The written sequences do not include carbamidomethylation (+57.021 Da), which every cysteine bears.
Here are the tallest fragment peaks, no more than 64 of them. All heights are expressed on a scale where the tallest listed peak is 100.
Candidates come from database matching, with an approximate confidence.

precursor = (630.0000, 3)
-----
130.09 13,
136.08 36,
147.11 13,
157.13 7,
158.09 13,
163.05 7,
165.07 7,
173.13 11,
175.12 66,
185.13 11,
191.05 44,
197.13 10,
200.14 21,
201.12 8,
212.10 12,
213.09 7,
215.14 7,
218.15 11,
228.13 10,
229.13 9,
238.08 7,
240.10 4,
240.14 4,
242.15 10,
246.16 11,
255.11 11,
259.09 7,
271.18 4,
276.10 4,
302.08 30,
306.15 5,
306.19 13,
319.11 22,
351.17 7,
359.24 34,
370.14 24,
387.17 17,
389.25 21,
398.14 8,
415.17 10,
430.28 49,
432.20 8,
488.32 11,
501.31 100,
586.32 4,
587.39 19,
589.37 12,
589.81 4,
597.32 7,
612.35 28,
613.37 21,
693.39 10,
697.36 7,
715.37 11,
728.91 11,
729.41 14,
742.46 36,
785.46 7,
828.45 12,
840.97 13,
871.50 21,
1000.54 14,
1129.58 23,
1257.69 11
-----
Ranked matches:
* [Carbamyl]-M[Oxidation]QLAKKEEELQAALAR | 0.90
PTMs: carbamylation on the N-terminus and oxidation on M1
Theoretical neutral mass: 1886.9884 Da
Bonds covered: 14 of 15
Order not shown by the fragments: L10-Q11
Fragment matches:
LA-CO internal	157.13
y1-NH3	158.09
a1	163.05
y1	175.12
LA internal	185.13
b1	191.05
AK internal	200.14
y2-NH3	229.13
QL internal	242.15
y2	246.16
b2-CH4SO	255.11
EE internal	259.09
b2-NH3	302.08
b2	319.11
y3	359.24
b3-NH3	415.17
y4	430.28
b3	432.20
y5	501.31
y6-NH3	612.35
y12²⁺	693.39
y13²⁺	728.91
y13²⁺ 13C	729.41
y7	742.46
y14²⁺	785.46
y15-NH3²⁺	840.97
y8	871.50
y9	1000.54
y10	1129.58
y11	1257.69

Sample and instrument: The sample was taken from Homo sapiens. Experimental condition: material: lung tissue; clinical group: lung squamous cell carcinoma tumor; method: label-free LC-MS/MS, Q Exactive, basic reversed-phase fractionation; fraction: bRPLC fraction 04. Proteolytic enzyme: trypsin. Acquired with HCD fragmentation.